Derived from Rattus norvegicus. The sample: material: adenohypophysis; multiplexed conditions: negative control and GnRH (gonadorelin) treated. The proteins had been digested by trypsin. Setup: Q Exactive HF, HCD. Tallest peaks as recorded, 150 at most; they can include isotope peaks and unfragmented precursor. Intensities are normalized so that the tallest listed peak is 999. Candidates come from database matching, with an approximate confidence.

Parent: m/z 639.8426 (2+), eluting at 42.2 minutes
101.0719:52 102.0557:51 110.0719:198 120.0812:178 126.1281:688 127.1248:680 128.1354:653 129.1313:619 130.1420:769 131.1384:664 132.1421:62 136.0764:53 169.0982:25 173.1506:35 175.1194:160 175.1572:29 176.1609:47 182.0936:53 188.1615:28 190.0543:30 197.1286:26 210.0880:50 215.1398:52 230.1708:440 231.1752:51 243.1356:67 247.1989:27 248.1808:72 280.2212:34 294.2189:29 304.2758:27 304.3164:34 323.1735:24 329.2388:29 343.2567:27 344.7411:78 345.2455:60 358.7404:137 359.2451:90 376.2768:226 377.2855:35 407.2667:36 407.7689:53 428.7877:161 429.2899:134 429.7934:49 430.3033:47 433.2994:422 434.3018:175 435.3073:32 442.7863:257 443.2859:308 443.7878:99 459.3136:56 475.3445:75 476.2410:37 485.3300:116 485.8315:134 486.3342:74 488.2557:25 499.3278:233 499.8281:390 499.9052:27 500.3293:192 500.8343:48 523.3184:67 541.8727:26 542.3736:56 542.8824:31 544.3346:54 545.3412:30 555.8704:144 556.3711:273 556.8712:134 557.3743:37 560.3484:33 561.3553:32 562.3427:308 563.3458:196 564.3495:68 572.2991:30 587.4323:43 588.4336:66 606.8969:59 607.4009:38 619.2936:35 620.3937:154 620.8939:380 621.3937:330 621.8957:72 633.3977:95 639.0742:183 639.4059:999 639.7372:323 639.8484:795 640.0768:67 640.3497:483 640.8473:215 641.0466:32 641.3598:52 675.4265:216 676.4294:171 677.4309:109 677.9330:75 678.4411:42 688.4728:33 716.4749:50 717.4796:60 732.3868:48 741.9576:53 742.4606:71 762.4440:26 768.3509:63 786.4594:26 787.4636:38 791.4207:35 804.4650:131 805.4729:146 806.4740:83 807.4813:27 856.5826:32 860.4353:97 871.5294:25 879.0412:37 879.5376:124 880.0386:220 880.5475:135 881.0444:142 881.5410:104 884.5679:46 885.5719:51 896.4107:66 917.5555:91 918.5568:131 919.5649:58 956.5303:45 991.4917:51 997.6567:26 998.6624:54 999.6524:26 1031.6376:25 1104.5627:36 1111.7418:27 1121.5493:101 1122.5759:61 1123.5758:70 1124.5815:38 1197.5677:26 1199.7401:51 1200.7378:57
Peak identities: 175.12 is y1; 791.42 is y6; 488.26 is b2; 619.29 is b3; 732.39 is b4; 860.44 is b5; 991.49 is b6; 1104.56 is b7; 101.07 is imm(Q); 102.06 is imm(E); 230.17 is intact tag; 126.13 is tag reporter; 127.12 is tag reporter; 128.14 is tag reporter; 129.13 is tag reporter; 130.14 is tag reporter; 131.14 is tag reporter; 132.14 is tag reporter M+1; 231.18 is intact tag M+1
Possible sequences:
* (tmt)-EEMLQMIR 90%
Formula: C51[13C]4H96N13[15N]O16S2 | Precursor mass error: +2.5 ppm | Backbone bonds with an ion: 6 of 7 | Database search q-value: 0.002 | Protein match: SWI/SNF related, matrix associated, actin dependent regulator of chromatin, subfamily a, member 1 (Smarca1, A0A8I5YCJ3) | Location: 655-662 | Residues the ladder does not order: E1-E2
Likely also present: (tmt)-K(tmt)EPALLELEGK(tmt) [z=3] - 376.28 is y1; 433.30 is y2; 562.34 is y3; 675.43 is y4; 716.47 is b2; 804.47 is y5; 917.56 is y6